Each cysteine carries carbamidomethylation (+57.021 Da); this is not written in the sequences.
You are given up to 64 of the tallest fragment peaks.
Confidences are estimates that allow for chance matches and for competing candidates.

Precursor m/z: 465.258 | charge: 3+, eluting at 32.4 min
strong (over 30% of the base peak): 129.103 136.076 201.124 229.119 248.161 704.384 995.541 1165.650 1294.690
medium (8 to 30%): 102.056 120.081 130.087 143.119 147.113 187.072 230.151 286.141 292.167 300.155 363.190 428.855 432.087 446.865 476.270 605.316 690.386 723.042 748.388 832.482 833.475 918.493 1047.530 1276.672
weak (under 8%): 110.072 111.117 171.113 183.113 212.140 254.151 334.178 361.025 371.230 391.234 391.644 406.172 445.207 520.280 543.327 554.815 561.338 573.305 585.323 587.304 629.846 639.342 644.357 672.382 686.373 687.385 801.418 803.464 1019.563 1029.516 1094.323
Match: VEGIYKVEIDTK (0.90) / VEGLYKVELDTK (0.10)
Modified residues: none
Measured neutral mass: 1392.752 Da
Stretches of unproven order: none
Fragment assignments (best match):
y1 147.113
y2 248.161
y3 363.190
y4 476.270
y5 605.316
y6 704.384
y7 832.482
y8 995.541
y9²⁺ 554.815
y10 1165.650
y11 1294.690
b2 229.119
b3 286.141
b6 690.386
b8 918.493
y1-H2O 129.103
y1-NH3 130.087
y2-H2O 230.151
y5-H2O 587.304
y6-H2O 686.373
y11-H2O 1276.672
y11-NH3²⁺ 639.342
b6-H2O 672.382
a2 201.124
internal-GI-CO 143.119
internal-GI 171.113
internal-EG 187.072
internal-YK 292.167
internal-EGI 300.155
internal-GIY 334.178
internal-YKV 391.234
internal-YKVE 520.280
imm E 102.056
imm Y 136.076

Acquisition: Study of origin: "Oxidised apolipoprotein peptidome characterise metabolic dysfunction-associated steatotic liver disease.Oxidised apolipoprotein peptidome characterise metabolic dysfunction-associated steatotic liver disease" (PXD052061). Origin (species): Homo sapiens. The sample: material: serum. No enzymatic digestion preceded the measurement of these peptides. Recorded on Q Exactive.